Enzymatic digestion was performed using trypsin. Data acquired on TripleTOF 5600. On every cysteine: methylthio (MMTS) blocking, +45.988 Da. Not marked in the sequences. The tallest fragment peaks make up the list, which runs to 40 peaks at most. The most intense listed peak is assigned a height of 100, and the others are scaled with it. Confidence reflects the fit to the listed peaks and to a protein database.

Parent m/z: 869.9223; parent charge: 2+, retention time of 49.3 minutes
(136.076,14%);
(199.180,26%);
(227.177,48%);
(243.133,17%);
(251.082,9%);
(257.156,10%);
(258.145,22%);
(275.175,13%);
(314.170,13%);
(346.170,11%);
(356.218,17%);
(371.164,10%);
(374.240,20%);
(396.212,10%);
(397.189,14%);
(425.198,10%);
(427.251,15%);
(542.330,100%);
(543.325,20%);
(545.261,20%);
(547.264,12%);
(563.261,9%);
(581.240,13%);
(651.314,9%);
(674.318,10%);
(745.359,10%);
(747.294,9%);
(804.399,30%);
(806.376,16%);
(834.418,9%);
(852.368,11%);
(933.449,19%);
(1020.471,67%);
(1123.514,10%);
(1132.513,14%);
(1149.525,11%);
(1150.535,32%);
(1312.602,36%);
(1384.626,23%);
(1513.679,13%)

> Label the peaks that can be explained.
542.330 (y5), 1020.471 (y9), 227.177 (b2), 1312.602 (y11), 804.399 (y7), 199.180 (a2), 258.145 (y2-NH3), 374.240 (y3), 933.449 (y8), 356.218 (b3), 243.133 (internal-LE), 427.251 (b4), 136.076 (imm Y), 1132.513 (y10-NH3), 275.175 (y2), 314.170 (internal-LEA), 1149.525 (y10)

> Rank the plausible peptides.
1) LLEAYESECLPAVQK, probability 0.99